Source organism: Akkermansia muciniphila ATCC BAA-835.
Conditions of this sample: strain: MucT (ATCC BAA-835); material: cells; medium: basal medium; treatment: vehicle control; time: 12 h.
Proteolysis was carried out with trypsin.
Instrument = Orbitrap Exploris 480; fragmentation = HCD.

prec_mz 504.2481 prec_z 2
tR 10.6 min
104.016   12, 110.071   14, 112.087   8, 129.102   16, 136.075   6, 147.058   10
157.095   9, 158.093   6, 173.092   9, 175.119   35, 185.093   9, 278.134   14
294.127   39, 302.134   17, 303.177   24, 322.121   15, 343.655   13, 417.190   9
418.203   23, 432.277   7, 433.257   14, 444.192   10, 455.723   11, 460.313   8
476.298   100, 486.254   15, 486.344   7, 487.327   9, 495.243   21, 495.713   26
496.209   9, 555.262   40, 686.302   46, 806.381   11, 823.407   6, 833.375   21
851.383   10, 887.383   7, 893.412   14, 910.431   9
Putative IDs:
- PSYEEARR (low)
Measured neutral mass: 1006.482 Da
Peak labels:
175.119  y_1
823.407  y_6
910.431  y_7
455.723  y_7++
185.093  b_2
833.375  b_7
417.190  b_7++
158.093  y_1-NH3
806.381  y_6-NH3
893.412  y_7-NH3
157.095  a_2
495.243  p-H2O++
112.087  immonium R-NH3
136.075  immonium Y